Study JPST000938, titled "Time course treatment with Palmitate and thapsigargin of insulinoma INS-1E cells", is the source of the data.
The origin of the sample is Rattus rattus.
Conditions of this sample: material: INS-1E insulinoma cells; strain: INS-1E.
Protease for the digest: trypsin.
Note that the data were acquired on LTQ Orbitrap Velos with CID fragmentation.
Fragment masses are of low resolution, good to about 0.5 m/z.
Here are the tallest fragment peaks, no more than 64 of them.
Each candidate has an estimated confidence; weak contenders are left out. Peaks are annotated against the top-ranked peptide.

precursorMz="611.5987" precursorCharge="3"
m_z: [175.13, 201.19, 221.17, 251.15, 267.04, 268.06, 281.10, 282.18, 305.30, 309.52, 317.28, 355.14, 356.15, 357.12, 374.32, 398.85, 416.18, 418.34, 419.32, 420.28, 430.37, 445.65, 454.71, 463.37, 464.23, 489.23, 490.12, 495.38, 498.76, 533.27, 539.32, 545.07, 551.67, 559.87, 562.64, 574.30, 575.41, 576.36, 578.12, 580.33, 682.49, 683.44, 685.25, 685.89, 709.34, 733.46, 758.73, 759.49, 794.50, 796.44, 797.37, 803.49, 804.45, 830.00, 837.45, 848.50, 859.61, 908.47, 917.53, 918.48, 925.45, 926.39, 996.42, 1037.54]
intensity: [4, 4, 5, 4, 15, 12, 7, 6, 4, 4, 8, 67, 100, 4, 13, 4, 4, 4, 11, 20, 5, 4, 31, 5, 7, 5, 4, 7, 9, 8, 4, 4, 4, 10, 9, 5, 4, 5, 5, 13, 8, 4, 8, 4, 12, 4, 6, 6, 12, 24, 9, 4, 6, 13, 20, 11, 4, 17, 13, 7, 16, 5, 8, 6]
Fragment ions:
* 175.13 = y1 +R
* 317.28 = y3 +AA
* 464.23 = y4 +M[Oxidation]
* 682.49 = y5 +W[Dioxidation]
* 796.44 = y6 +N
* 398.85 = y6++
* 925.45 = y7 +E
* 463.37 = y7++
* 996.42 = y8 +A
* 498.76 = y8++
* 562.64 = y9++ +Q
* 420.28 = b1 +[iTRAQ8plex]-D
* 580.33 = b2 +C[Carbamidomethyl]
* 709.34 = b3 +E
* 355.14 = b3++
* 837.45 = b4 +Q
* 419.32 = b4++
* 908.47 = b5 +A
* 1037.54 = b6 +E
* 576.36 = b7++ +N
* 685.25 = b8++ +W[Dioxidation]
* 794.50 = b10++ +M[Oxidation]A
* 830.00 = b11++ +A
* 683.44 = y5 13C
* 797.37 = y6 13C
* 926.39 = y7 13C
Ranked matches:
- [iTRAQ8plex]-DC[Carbamidomethyl]EQAENW[Dioxidation]M[Oxidation]AAR | fairly confident
Modified residues: an iTRAQ 8-plex tag on the N-terminus, carbamidomethylation on C2, dioxidation on W8 and oxidation on M9
Chemical formula: C66[13C]7H113N22[15N]O28S2
Theoretical neutral mass: 1831.7772 Da
Precursor error: -1.6 ppm
Explained intensity: 48%
Bond coverage: 11 of 11
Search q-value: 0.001
Precursor neutral mass: 1831.774 Da